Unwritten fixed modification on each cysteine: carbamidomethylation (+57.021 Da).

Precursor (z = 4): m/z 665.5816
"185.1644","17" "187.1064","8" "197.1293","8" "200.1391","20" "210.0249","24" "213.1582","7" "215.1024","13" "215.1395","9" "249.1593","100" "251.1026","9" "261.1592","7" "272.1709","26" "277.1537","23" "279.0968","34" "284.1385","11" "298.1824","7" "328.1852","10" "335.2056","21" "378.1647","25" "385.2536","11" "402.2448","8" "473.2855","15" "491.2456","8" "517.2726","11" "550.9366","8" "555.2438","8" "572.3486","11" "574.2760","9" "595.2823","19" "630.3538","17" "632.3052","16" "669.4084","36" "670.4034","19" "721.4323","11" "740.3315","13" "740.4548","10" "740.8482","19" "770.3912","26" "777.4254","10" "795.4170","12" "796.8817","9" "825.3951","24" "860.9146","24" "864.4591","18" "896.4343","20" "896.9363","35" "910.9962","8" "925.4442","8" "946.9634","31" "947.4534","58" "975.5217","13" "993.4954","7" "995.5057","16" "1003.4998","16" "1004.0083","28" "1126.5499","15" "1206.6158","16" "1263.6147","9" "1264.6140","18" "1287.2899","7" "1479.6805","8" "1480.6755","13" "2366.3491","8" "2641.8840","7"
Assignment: YIYDVLTAAGISEHMAECLHLPR
Assignment confidence: 0.99
Other contenders: none
Modified residues: only the fixed ones
Intensity explained: 45%
Bond coverage: 15 of 22
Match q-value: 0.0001
Observed mass: 2658.297 Da
Order not shown by the fragments: Y1-I2, Y3-D4, S12-E13, A16-E17, C18-H20, P22-R23
Fragment assignments: {"y2 +PR": 272.1709, "y3 +L": 385.2536, "y6 +CLH": 795.4170, "y8 +AE": 995.5057, "y9 +M": 1126.5499, "y10 +H": 1263.6147, "y10^2": 632.3052, "y12 +SE": 1479.6805, "y13^2 +I": 796.8817, "y14^2 +G": 825.3951, "y15^2 +A": 860.9146, "y15^3": 574.2760, "y16^2 +A": 896.4343, "y17^2 +T": 946.9634, "y18^2 +L": 1003.4998, "b2 +YI": 277.1537, "b4 +YD": 555.2438, "a2": 249.1593, "int DVL": 328.1852, "int YDV": 378.1647, "int IYDV": 491.2456, "y16^2 13C": 896.9363, "y18^2 13C": 1004.0083, "y12 13C": 1480.6755}

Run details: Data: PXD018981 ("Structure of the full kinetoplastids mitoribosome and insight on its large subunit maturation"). The study covers Leishmania tarentolae and Trypanosoma cruzi cruzi. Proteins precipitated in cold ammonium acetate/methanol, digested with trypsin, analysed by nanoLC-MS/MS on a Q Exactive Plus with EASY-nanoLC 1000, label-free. Enzyme: trypsin.